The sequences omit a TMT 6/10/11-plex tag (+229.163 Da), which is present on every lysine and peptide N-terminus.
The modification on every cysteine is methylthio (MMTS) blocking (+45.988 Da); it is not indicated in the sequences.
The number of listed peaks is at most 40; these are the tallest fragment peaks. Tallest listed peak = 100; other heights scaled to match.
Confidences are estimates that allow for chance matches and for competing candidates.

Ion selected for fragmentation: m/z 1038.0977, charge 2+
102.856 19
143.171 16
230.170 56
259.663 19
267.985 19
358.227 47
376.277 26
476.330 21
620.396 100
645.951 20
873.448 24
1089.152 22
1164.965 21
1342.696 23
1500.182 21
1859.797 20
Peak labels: 376.277 is y1 +K; 620.396 is y3 +PF; 358.227 is b1 +Q; 873.448 is b6; 1342.696 is b10; 230.170 is tag ion
Top hit: QVEEGTQVLELPFK
Match probability: 90%
Modified residues: only the fixed ones; Elemental formula: C89[13C]8H157N19[15N]2O28; Calculated mass: 2074.1716 Da; Precursor error: +4.5 ppm; Bonds covered: 5 of 13; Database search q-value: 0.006; Protein match: Antithrombin-III (SERPINC1, G1SIK0); Observed mass: 2074.181 Da; Order not fixed by the main ion series: V2-T6, Q7-E10, P12-F13

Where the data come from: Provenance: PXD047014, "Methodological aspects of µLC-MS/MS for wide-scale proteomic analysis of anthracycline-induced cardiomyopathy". Taxon: Oryctolagus cuniculus. LV myocardium lysed in SDC/urea, TCEP/MMTS, acetone precipitation, Lys-C/trypsin digestion, TMT 10-plex labelling and pooling, high-pH reversed-phase fractionation, microflow (HALO C18, 1 mm) or nanoflow LC on Q Exactive Plus, positive mode MS2. Sample conditions: strain: New Zealand White; material: left ventricular myocardium; tmt channels: daunorubicin-treated and saline control, 3 animals each. Proteins were proteolysed with trypsin. The fragments were produced by HCD.